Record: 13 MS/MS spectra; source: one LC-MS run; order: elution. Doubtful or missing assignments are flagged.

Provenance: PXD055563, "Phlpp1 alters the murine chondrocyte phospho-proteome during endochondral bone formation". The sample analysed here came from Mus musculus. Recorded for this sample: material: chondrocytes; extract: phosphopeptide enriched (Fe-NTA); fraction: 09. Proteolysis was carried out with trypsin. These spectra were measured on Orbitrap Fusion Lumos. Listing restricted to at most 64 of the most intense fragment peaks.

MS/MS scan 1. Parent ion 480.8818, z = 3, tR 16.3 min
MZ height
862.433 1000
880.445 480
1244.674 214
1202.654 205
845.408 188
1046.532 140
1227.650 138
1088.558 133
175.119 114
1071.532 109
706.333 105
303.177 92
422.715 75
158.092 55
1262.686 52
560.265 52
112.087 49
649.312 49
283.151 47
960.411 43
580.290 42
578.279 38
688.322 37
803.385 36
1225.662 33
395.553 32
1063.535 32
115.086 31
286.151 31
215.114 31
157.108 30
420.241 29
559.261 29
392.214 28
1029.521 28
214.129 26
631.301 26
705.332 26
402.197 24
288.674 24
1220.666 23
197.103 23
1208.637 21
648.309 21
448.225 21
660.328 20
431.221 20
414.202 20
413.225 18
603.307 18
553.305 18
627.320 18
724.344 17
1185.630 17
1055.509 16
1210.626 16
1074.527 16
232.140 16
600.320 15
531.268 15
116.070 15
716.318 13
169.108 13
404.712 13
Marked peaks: 175.119 is y1; 420.241 is b1; 288.674 is b2^2; 157.108 is y1-H2O; 158.092 is y1-NH3; 286.151 is y2-H2O; 600.320 is y5-H3PO4; 448.225 is parent-H3PO4^3; 112.087 is immonium R-NH3
Candidate sequences: {"(+304.21)-DRS(+79.97)AS(+79.97)RER": "90%"}

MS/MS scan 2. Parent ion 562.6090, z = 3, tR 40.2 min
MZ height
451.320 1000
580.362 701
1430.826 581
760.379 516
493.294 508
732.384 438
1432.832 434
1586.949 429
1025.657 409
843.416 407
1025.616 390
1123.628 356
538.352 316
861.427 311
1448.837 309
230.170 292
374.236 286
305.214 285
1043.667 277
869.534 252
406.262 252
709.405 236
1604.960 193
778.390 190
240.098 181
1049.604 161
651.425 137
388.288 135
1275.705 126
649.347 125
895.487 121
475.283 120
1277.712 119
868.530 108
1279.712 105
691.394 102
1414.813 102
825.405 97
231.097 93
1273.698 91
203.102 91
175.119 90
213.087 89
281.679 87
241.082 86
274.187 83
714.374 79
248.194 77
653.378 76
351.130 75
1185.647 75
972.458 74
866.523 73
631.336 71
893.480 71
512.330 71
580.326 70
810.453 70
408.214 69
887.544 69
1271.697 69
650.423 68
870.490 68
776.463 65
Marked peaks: 451.320 is y1; 580.362 is y2; 709.405 is y3; 810.453 is y4; 406.262 is b1; 493.294 is b2; 580.326 is b3; 281.679 is y2-H2O^2; 691.394 is y3-H2O; 475.283 is b2-H2O; 649.347 is b4-H3PO4; 778.390 is b5-H3PO4; 305.214 is intact tag
Candidate sequences: {"(+304.21)-TSSS(+79.97)ETEEK(+304.21)": "95%"}

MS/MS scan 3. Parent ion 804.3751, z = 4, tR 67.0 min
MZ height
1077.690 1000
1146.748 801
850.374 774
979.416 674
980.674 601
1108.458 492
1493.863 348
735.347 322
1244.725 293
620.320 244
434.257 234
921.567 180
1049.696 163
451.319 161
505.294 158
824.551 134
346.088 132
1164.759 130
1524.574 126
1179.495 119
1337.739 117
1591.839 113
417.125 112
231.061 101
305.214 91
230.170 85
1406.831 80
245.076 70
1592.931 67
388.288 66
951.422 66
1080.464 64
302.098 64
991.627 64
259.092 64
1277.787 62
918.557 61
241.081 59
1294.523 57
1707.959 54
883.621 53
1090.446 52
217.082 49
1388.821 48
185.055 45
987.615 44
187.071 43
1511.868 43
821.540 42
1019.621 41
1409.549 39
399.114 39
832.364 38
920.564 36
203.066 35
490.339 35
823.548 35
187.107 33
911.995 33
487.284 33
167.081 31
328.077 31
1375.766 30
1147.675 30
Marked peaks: 451.319 is y1; 883.621 is y2; 980.674 is y3; 1147.675 is y4; 1244.725 is y5; 1375.766 is y6; 1591.839 is y8; 434.257 is b1; 505.294 is b2; 620.320 is b3; 735.347 is b4; 850.374 is b5; 979.416 is b6; 1108.458 is b7; 1179.495 is b8; 1294.523 is b9; 1409.549 is b10; 1524.574 is b11; 1049.696 is y4-H3PO4; 1146.748 is y5-H3PO4; 1277.787 is y6-H3PO4; 1406.831 is y7-H3PO4; 1493.863 is y8-H3PO4; 1592.931 is y9-H3PO4; 1707.959 is y10-H3PO4; 911.995 is y11-H3PO4^2; 487.284 is b2-H2O; 832.364 is b5-H2O; 1090.446 is b7-H2O; 951.422 is a6; 1080.464 is a7; 187.071 is int(AD); 187.107 is int(VS); 203.066 is int(DD-CO); 217.082 is int(SE); 231.061 is int(DD); 241.081 is int(EE-H2O); 245.076 is int(DE); 259.092 is int(EE); 302.098 is int(ADD); 346.088 is int(DDD); 417.125 is int(ADDD); 305.214 is intact tag
Candidate sequences: {"(+304.21)-EADDDEEADDDVSEMPS(+79.97)PK(+304.21)K(+304.21)": "99%"}

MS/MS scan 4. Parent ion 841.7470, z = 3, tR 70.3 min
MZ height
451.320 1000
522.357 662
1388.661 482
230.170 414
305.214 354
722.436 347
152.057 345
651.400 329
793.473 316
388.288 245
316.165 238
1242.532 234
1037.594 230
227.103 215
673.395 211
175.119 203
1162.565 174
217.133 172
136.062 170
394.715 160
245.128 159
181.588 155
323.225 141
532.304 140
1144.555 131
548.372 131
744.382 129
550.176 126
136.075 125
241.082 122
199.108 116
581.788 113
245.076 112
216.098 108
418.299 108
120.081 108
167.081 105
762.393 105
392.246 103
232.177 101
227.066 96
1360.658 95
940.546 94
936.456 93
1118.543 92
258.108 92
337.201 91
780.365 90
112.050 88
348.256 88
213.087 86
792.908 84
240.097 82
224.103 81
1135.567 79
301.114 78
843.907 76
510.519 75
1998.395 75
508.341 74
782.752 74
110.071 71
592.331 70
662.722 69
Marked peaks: 451.320 is y1; 522.357 is y2; 651.400 is y3; 722.436 is y4; 793.473 is y5; 940.546 is y6; 1037.594 is y7; 673.395 is b3-H3PO4; 337.201 is b3-H3PO4^2; 394.715 is b4-H3PO4^2; 1162.565 is b8-H3PO4; 1242.532 is b8-H2O; 581.788 is b8-H3PO4^2; 1388.661 is b10-H3PO4; 199.108 is int(TP); 217.133 is int(PF-CO); 227.103 is int(PE); 245.128 is int(PF); 316.165 is int(PFA); 120.081 is immonium F; 305.214 is intact tag
Candidate sequences: {"(+304.21)-RET(+79.97)DGSETPEPFAAEAK(+304.21)": "95%"}

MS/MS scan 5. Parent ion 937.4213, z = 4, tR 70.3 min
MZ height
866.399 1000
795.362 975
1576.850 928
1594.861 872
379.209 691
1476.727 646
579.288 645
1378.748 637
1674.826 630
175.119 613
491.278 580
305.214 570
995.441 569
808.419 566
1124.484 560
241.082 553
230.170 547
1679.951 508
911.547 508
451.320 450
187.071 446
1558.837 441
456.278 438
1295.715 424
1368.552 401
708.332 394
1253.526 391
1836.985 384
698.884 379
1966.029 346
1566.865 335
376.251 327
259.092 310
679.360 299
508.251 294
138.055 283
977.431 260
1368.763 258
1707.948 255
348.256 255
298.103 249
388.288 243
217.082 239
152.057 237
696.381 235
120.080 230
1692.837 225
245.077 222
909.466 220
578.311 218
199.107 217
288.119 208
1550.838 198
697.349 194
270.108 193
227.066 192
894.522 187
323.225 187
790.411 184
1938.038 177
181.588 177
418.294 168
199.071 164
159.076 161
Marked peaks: 175.119 is y1; 379.209 is y3; 508.251 is y4; 579.288 is y5; 708.332 is y6; 795.362 is y7; 866.399 is y8; 995.441 is y9; 1124.484 is y10; 1253.526 is y11; 1368.552 is y12; 697.349 is b10^2; 1692.837 is b13; 977.431 is y9-H2O; 911.547 is b6-H3PO4; 456.278 is b6-H3PO4^2; 1295.715 is b10-H3PO4; 1476.727 is b11-H2O; 698.884 is b11-H3PO4^2; 1594.861 is b13-H3PO4; 1674.826 is b13-H2O; 1707.948 is b14-H3PO4; 1836.985 is b15-H3PO4; 1966.029 is b16-H3PO4; 159.076 is int(TG); 187.071 is int(GE); 199.071 is int(SE-H2O); 199.107 is int(PT); 217.082 is int(SE); 227.066 is int(ED-H2O); 241.082 is int(EE-H2O); 245.077 is int(ED); 259.092 is int(EE); 270.108 is int(TGE-H2O); 288.119 is int(TGE); 120.080 is immonium F; 305.214 is intact tag
Candidate sequences: {"(+304.21)-RRPGAS(+79.97)PTGETPTIEEGEEDEEEASEAEGFR": "99%"}

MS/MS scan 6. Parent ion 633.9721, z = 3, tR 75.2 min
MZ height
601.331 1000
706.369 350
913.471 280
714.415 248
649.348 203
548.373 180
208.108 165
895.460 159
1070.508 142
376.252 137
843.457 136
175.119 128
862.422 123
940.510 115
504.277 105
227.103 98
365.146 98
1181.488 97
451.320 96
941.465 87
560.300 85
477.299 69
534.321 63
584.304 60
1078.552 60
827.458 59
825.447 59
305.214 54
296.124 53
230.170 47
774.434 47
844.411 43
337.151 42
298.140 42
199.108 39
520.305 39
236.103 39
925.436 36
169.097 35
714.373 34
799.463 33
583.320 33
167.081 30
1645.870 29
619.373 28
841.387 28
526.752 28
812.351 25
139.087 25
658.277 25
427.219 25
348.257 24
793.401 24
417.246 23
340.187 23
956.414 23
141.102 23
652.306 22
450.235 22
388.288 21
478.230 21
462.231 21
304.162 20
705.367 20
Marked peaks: 175.119 is y1; 304.162 is y2; 417.246 is y3; 504.277 is y4; 601.331 is y5; 714.415 is y6; 843.457 is y7; 940.510 is y8; 376.252 is b1; 477.299 is b2; 534.321 is b3; 649.348 is b4; 706.369 is b5; 793.401 is b6; 583.320 is y5-H2O; 584.304 is y5-NH3; 825.447 is y7-H2O; 862.422 is b7-H3PO4; 348.257 is a1; 199.108 is int(PE-CO); 227.103 is int(PE); 340.187 is int(PEL); 427.219 is int(ELPS); 305.214 is intact tag
Candidate sequences: {"(+304.21)-ATGDGSS(+79.97)PELPSLER": "99%"}

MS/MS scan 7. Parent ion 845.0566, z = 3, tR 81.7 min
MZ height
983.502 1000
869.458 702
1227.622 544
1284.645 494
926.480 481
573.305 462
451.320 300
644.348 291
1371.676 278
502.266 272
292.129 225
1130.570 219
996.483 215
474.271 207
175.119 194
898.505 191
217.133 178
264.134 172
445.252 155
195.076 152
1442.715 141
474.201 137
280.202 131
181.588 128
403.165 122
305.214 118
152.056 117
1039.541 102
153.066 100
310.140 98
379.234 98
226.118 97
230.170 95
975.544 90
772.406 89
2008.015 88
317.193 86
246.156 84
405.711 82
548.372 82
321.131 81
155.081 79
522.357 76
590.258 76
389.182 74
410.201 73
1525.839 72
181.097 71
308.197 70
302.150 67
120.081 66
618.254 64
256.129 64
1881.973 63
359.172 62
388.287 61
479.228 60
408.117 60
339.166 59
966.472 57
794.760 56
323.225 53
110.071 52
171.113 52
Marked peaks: 175.119 is y1; 246.156 is y2; 317.193 is y3; 445.252 is y4; 573.305 is y5; 644.348 is y6; 772.406 is y7; 869.458 is y8; 926.480 is y9; 983.502 is y10; 1130.570 is y11; 1227.622 is y12; 1284.645 is y13; 1371.676 is y14; 1442.715 is y15; 408.117 is b3; 618.254 is b5; 966.472 is y10-NH3; 310.140 is b3-H3PO4; 590.258 is a5; 155.081 is int(GP); 226.118 is int(PQ); 256.129 is int(PTG); 302.150 is int(GPF); 308.197 is int(PPL); 359.172 is int(GPFG); 379.234 is int(PPLA); 389.182 is int(SGPF); 403.165 is int(PTGM(+15.99)); 474.201 is int(PTGM(+15.99)A); 120.081 is immonium F
Candidate sequences: {"(+42.01)-ST(+79.97)PPLAPTGM(+15.99)ASGPFGGPQAQQAAR": "85%", "(+42.01)-S(+79.97)TPPLAPTGM(+15.99)ASGPFGGPQAQQAAR": "15%"}
These differ only in where the modification sits.

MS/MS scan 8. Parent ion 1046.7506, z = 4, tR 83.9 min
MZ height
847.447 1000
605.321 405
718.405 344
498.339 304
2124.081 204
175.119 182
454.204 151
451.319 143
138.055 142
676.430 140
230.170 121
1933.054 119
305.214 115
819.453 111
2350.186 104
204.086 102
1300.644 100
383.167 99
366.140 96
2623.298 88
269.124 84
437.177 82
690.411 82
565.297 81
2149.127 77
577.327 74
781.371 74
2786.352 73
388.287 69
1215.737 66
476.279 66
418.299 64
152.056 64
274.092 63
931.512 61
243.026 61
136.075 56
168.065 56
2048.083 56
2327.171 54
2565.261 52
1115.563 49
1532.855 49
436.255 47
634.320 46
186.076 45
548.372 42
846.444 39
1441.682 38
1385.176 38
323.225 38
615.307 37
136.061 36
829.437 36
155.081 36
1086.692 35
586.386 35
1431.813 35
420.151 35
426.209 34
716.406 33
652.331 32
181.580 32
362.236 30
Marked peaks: 175.119 is y1; 498.339 is y4; 362.236 is b1; 476.279 is b2; 605.321 is b3; 718.405 is b4; 847.447 is b5; 1115.563 is b8; 1300.644 is b10; 1086.692 is y7-H3PO4; 1215.737 is y8-H3PO4; 1431.813 is y10-H3PO4; 716.406 is y10-H3PO4^2; 1532.855 is y11-H3PO4; 931.512 is y14-H3PO4^2; 1933.054 is y15-H3PO4; 2048.083 is y16-H3PO4; 2149.127 is y17-H3PO4; 2623.298 is y22-H3PO4; 2786.352 is y23-H3PO4; 829.437 is b5-H2O; 577.327 is a3; 690.411 is a4; 819.453 is a5; 155.081 is int(PG); 269.124 is int(PGN); 383.167 is int(PGNN); 454.204 is int(PGNNA); 136.075 is immonium Y; 305.214 is intact tag
Candidate sequences: {"(+304.21)-GNEIEPGNNAYGSQSDTDASELTSEESK(+304.21)S(+79.97)PLIR": "80%", "(+304.21)-GNEIEPGNNAYGSQSDTDASELTSEES(+79.97)K(+304.21)SPLIR": "15%"}
These differ only in where the modification sits.

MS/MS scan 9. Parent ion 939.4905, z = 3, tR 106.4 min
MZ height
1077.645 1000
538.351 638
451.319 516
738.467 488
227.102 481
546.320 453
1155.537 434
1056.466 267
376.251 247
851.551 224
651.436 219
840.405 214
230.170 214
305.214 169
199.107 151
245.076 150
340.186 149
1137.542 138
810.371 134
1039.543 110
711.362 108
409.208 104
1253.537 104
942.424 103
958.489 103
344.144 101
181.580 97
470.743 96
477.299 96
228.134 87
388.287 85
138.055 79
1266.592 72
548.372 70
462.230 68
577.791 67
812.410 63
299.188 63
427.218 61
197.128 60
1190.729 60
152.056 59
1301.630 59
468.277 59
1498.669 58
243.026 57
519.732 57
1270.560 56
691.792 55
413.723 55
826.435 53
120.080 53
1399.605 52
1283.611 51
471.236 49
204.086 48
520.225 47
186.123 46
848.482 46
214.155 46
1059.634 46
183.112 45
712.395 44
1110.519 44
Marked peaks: 451.319 is y1; 538.351 is y2; 651.436 is y3; 738.467 is y4; 851.551 is y5; 1077.645 is y7; 1190.729 is y8; 376.251 is b1; 477.299 is b2; 942.424 is b6; 1056.466 is b7; 1155.537 is b8; 1270.560 is b9; 1399.605 is b10; 1498.669 is b11; 1059.634 is y7-H2O; 546.320 is b3-H3PO4; 810.371 is b5-H2O; 958.489 is b7-H3PO4; 1253.537 is b9-NH3; 1301.630 is b10-H3PO4; 199.107 is int(PE-CO); 227.102 is int(PE); 228.134 is int(VQ); 245.076 is int(DE); 340.186 is int(IPE); 344.144 is int(VDE); 427.218 is int(PEIS); 305.214 is intact tag
Candidate sequences: {"(+304.21)-ATS(+79.97)PSNNVDEVQIPEISLSK(+304.21)": "98%"}

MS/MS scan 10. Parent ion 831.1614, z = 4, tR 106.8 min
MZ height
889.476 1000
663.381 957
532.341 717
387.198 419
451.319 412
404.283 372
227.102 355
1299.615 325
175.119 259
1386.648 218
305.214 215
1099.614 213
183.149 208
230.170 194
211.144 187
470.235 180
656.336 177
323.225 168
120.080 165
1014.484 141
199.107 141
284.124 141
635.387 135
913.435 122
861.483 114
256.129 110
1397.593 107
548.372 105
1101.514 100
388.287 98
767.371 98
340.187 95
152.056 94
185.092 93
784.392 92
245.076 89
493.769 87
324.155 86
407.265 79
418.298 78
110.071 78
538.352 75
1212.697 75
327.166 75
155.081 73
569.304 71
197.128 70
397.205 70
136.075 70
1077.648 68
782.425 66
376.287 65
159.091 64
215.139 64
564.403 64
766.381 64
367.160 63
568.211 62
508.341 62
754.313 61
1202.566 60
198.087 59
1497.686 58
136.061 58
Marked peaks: 175.119 is y1; 387.198 is y3; 568.211 is y4; 754.313 is y6; 1397.593 is y12; 404.283 is b1; 532.341 is b2; 663.381 is b3; 889.476 is b5; 1099.614 is b7; 1212.697 is b8; 470.235 is y4-H3PO4; 569.304 is y5-H3PO4; 656.336 is y6-H3PO4; 784.392 is y7-H3PO4; 913.435 is y8-H3PO4; 1014.484 is y9-H3PO4; 1101.514 is y10-H3PO4; 1202.566 is y11-H3PO4; 1299.615 is y12-H3PO4; 1386.648 is y13-H3PO4; 376.287 is a1; 635.387 is a3; 861.483 is a5; 155.081 is int(GP); 183.149 is int(PL-CO); 185.092 is int(SP); 197.128 is int(LT-H2O); 199.107 is int(PT); 211.144 is int(PL); 215.139 is int(LT); 227.102 is int(PE); 256.129 is int(TGP); 284.124 is int(GPE); 324.155 is int(PEP); 340.187 is int(EPL); 397.205 is int(GPEI); 305.214 is intact tag
Candidate sequences: {"(+304.21)-VQMPEPLLTGPEIQSPTSTEQSVT(+79.97)PDR": "99%"}

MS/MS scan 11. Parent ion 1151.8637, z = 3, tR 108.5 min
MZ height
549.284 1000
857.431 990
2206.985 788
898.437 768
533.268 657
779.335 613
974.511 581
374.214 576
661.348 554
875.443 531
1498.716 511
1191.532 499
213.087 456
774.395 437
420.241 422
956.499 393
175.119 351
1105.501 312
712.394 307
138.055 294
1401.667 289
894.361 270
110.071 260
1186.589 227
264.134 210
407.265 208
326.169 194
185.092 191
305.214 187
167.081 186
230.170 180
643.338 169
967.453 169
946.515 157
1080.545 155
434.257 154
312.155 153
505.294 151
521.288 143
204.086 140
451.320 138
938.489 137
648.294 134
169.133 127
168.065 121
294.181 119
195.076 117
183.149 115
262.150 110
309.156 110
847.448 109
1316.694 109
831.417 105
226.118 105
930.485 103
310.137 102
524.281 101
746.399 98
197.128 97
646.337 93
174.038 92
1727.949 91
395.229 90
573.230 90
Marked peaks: 175.119 is y1; 533.268 is y4; 648.294 is y5; 779.335 is y6; 894.361 is y7; 1191.532 is y10; 1401.667 is y12; 1498.716 is y13; 420.241 is b1; 549.284 is b2; 646.337 is b3; 774.395 is b4; 875.443 is b5; 974.511 is b6; 1186.589 is b8; 857.431 is b5-H2O; 956.499 is b6-H2O; 521.288 is a2; 746.399 is a4; 847.448 is a5; 946.515 is a6; 167.081 is int(PS-H2O); 169.133 is int(VP-CO); 185.092 is int(PS); 197.128 is int(VP); 213.087 is int(PD); 226.118 is int(PQ); 312.155 is int(VPD); 326.169 is int(PID); 395.229 is int(PPLS); 305.214 is intact tag
Candidate sequences: {"(+304.21)-DEPQTVPDVPSFGDS(+79.97)PPLSPIDMDTQER": "80%", "(+304.21)-DEPQTVPDVPS(+79.97)FGDSPPLSPIDMDTQER": "20%"}
These differ only in where the modification sits.

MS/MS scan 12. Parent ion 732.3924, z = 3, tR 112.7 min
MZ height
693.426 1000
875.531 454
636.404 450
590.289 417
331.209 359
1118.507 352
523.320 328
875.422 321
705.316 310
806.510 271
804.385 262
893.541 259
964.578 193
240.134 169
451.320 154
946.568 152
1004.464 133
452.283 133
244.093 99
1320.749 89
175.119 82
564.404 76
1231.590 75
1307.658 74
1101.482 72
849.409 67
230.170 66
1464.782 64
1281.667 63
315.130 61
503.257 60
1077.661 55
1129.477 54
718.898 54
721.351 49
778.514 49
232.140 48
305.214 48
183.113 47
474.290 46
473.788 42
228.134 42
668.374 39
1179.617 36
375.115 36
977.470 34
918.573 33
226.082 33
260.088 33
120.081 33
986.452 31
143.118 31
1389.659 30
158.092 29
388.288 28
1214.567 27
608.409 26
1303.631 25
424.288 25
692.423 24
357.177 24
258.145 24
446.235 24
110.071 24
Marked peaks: 175.119 is y1; 232.140 is y2; 331.209 is y3; 446.235 is y4; 503.257 is y5; 590.289 is y6; 705.316 is y7; 804.385 is y8; 875.422 is y9; 1004.464 is y10; 1118.507 is y11; 1231.590 is y12; 1389.659 is y14; 452.283 is b1; 523.320 is b2; 636.404 is b3; 693.426 is b4; 806.510 is b5; 893.541 is b6; 964.578 is b7; 1077.661 is b8; 1320.749 is b10; 158.092 is y1-NH3; 986.452 is y10-H2O; 1101.482 is y11-NH3; 1214.567 is y12-NH3; 875.531 is b6-H2O; 946.568 is b7-H2O; 424.288 is a1; 608.409 is a3; 778.514 is a5; 226.082 is int(NE-H2O); 228.134 is int(IN); 240.134 is int(GIS-H2O); 244.093 is int(NE); 258.145 is int(GIS); 260.088 is int(DSG); 315.130 is int(NEA); 357.177 is int(INE); 375.115 is int(DSGD); 120.081 is immonium F; 305.214 is intact tag
Candidate sequences: {"(+304.21)-FALGISAINEAVDSGDVGR": "99%"}

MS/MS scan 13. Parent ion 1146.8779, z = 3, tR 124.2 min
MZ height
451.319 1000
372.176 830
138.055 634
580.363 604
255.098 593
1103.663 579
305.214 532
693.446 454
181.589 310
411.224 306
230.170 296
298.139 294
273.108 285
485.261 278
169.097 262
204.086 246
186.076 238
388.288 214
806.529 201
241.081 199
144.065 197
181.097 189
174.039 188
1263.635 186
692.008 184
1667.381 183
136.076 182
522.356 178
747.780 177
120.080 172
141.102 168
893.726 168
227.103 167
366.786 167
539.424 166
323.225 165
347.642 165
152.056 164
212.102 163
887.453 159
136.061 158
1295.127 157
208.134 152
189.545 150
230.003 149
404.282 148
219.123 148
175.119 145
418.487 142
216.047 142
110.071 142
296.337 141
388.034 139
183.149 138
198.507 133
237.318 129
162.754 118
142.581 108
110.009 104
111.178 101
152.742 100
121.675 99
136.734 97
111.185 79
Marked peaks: 451.319 is y1; 580.363 is y2; 693.446 is y3; 806.529 is y4; 1103.663 is y7; 144.065 is b1; 273.108 is b2; 372.176 is b3; 485.261 is b4; 255.098 is b2-H2O; 298.139 is int(PAE); 411.224 is int(PAEL); 110.071 is immonium H; 305.214 is intact tag
Candidate sequences: {"(+42.01)-TEVLDLHGQDSDGGSEEMVLT(+79.97)PAELIEK(+304.21)": "60%", "(+42.01)-TEVLDLHGQDS(+79.97)DGGSEEMVLTPAELIEK(+304.21)": "20%", "(+42.01)-TEVLDLHGQDSDGGS(+79.97)EEMVLTPAELIEK(+304.21)": "10%"}
These differ only in where the modification sits.